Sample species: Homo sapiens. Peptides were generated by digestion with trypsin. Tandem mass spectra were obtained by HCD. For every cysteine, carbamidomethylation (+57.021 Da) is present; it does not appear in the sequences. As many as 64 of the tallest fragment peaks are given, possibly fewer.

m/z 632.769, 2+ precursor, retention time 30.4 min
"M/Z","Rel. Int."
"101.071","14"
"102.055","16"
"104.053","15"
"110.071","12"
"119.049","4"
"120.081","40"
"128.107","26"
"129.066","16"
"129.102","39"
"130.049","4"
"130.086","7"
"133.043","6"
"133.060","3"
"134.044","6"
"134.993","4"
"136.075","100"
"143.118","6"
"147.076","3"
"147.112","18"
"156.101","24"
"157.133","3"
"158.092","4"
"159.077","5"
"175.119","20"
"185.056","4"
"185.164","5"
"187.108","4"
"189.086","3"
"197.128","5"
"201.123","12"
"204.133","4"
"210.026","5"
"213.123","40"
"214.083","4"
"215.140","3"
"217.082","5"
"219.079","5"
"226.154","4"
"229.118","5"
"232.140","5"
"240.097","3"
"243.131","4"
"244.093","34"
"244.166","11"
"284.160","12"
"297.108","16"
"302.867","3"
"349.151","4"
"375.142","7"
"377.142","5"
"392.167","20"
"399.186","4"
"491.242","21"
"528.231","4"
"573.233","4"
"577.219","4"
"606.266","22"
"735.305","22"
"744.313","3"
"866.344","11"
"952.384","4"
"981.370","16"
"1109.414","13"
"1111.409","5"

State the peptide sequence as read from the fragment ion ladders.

Precursor (2+) at m/z 632.769: neutral mass 1263.523 Da.

Reading from the C-terminal end, the y series starts at water plus a proton (19.018):
y1 175.119: +156.101 = R
y2 232.140: +57.021 = G
y3 392.167: +160.027 = C(+57.02)
y4 491.242: +99.075 = V
y5 606.266: +115.024 = D
y6 735.305: +129.039 = E
y7 866.344: +131.039 = M
y8 981.370: +115.026 = D
y(n) 1109.414: +128.044 = perhaps Q, or A + G (order unknown)
Step from the last y ion to MH+: 155.12 = L/I with the terminal +42.01

b fragments, read from the N-terminus, starting with one proton (1.007):
b1 156.101: +155.094 = L/I with the terminal +42.01
b2 213.123: +57.022 = G
b3 284.160: +71.037 = A
b4 399.186: +115.026 = D

The peptide matched here is [+42.0106]-LGADMEDVCGR; its mass is calculated as 1263.522 Da. The masses do not tell L from I, so that choice is not read from the ladders.

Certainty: 99%
Labelled peaks: 213.123: b2+; 244.093: internal GAD; 128.107: a1+; 156.101: b1+; 735.305: y6+; 606.266: y5+; 491.242: y4+; 392.167: y3+; 175.119: y1+; 981.370: y8+; 102.055: Imm-E; 104.053: Imm-M; 1109.414: y10+; 284.160: b3+; 866.344: y7+; 375.142: y3-NH3+; 133.043: Imm-C(cam); 232.140: y2+; 399.186: b4+; 158.092: y1-NH3+